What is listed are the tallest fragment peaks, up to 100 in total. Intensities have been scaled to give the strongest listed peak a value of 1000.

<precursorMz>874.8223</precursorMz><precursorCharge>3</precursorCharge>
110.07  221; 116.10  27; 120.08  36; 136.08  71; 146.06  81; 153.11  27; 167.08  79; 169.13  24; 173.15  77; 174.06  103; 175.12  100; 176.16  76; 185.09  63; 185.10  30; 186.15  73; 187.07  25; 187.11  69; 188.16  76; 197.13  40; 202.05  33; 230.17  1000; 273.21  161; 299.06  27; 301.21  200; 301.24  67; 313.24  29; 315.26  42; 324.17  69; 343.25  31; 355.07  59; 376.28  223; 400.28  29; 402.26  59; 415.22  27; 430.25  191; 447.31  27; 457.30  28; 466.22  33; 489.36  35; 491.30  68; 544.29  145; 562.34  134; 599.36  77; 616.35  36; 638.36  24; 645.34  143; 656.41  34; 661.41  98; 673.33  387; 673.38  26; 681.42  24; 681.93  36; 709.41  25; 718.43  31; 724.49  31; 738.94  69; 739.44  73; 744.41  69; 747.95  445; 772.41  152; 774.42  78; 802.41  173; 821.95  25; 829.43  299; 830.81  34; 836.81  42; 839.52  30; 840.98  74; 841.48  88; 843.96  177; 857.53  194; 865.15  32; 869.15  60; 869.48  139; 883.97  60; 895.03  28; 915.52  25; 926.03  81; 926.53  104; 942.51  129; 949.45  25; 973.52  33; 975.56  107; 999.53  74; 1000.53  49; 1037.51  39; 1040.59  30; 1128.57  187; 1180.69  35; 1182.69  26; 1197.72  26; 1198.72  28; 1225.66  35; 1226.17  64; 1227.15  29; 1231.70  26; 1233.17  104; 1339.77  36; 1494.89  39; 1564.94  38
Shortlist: {"[TMT6plex]-AENEVGIGEPSLPSRPVVAK[TMT6plex]D": 0.99}
Modified residues: a TMT 6/10/11-plex tag on the N-terminus and a TMT 6/10/11-plex tag on K20; Molecular formula: C109[13C]8H194N28[15N]2O37; Calculated mass: 2621.4430 Da; Error: +0.8 ppm; Explained intensity: 63%; Source protein: Titin (Ttn, A2ASS6); Position in protein: 20261-20281; Observed mass: 2621.445 Da; Residues whose order the peaks leave open: P10-L12, P13-R15, P16-V17, K20-D21
Peak assignments: internal PS-H2O 167.08; internal PV-CO 169.13; internal PS 185.09; internal GE 187.07; internal PV 197.13; cleaved tag 230.17; a1 273.21; b1 301.21; a2 402.26; b2 430.25; y2 491.30; b3 544.29; y3 562.34; y9(2+) 599.36; internal PSLPSR 638.36; a4 645.34; y4 661.41; b4 673.33; internal PVVAK[TMT6plex] 724.49; y12-H2O(2+) 738.94; y12-NH3(2+) 739.44; a5 744.41; y12(2+) 747.95; b5 772.41; b6 829.43; y6-H2O 839.52; y14(2+) 840.98; y14(2+)+i 841.48; y6 857.53; precursor-NH3(3+) 869.15; precursor-NH3(3+)+i 869.48; y16(2+) 926.03; y16(2+)+i 926.53; b7 942.51; y17(2+) 975.56; b8 999.53; b9 1128.57; y9-NH3 1180.69; y9 1197.72; y9+i 1198.72; y12 1494.89

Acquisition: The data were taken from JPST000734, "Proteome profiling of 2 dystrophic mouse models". The sample analysed here came from Mus musculus. Experimental condition: strain: C57BL/6 background; material: tibialis anterior muscle; health: mixed: healthy and Duchenne muscular dystrophy models; time: 16 weeks of age; multiplexed genotypes: wild type, mdx, mdx52 (3 mice each); fraction: IEF fraction 56. The sample was digested using trypsin. Fragmentation: HCD; instrument: Q Exactive.